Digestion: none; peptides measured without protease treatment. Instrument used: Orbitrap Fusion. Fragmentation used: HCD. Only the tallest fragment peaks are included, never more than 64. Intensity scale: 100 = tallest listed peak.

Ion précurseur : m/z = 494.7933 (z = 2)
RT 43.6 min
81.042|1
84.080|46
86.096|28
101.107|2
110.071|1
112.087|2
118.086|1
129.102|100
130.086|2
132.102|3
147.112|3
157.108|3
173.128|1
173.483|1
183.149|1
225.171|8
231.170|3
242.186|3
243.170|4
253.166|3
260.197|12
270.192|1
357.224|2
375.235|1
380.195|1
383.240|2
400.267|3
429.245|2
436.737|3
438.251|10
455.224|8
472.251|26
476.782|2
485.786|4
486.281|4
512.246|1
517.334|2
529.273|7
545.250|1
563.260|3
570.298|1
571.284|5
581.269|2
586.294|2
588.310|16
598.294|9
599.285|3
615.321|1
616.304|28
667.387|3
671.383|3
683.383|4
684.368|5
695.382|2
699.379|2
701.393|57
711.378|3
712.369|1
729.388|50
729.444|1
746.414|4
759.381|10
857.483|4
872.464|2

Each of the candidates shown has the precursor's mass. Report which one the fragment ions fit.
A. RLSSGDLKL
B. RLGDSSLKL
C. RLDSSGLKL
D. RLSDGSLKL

RLSDGSLKL, labeled D. Counting the matched b and y ions gives 8 for A, 8 for B, 9 for C and 11 for D.

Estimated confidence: 0.99
Assignments:
- y1, 132.102
- y2, 260.197
- y5, 517.334
- b2, 270.192
- b3, 357.224
- b4, 472.251
- b5, 529.273
- b6, 616.304
- b7, 729.388
- b8, 857.483
- b8^2, 429.245
- y2-H2O, 242.186
- y2-NH3, 243.170
- b2-NH3, 253.166
- b4-NH3, 455.224
- b5-NH3, 512.246
- b6-H2O, 598.294
- b7-H2O, 711.378
- a6, 588.310
- a7, 701.393
- parent-H2O^2, 485.786
- parent-NH3^2, 486.281
- immonium K-NH3, 84.080
- immonium L/I, 86.096
- immonium K, 101.107
- immonium R-NH3, 112.087